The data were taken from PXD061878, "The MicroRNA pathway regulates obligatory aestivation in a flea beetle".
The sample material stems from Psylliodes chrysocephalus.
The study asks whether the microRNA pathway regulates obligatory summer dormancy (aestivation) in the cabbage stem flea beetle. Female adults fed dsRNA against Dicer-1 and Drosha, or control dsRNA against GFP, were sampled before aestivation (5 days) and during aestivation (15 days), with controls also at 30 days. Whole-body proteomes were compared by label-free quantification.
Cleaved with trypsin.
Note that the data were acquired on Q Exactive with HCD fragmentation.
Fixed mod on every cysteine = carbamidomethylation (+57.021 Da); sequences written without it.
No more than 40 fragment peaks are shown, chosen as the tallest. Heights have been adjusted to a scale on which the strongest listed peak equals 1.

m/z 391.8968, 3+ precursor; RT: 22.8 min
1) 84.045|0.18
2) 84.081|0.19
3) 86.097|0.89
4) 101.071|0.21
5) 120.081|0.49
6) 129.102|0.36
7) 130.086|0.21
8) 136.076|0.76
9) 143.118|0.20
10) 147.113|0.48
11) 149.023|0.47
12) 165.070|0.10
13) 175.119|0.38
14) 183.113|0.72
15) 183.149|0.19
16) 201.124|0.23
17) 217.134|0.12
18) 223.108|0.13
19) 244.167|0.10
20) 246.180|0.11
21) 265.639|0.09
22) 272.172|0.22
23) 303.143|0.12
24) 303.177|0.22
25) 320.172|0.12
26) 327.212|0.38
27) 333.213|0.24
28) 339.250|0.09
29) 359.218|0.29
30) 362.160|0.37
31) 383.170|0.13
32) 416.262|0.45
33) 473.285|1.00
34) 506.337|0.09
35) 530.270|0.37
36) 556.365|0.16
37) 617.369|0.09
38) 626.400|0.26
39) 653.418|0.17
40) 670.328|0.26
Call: EVYRPILQR
Confidence: 99%
Error: +1.7 ppm
Share of listed intensity explained: 43%
Backbone bonds with an ion: 5 of 8
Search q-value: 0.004
Species: Psylliodes chrysocephalus
Neutral mass: 1172.669 Da
Order not fixed by the main ion series: E1-V2, Y3-R4, P5-I6
Peak labels: 84.05 imm. E-H2O, 86.10 imm. L/I, 101.07 imm. Q, 136.08 imm. Y, 175.12 y1, 201.12 a2, 265.64 b4-H2O^2, 303.18 y2, 416.26 y3, 473.29 y7^2, 530.27 b4-H2O, 626.40 y5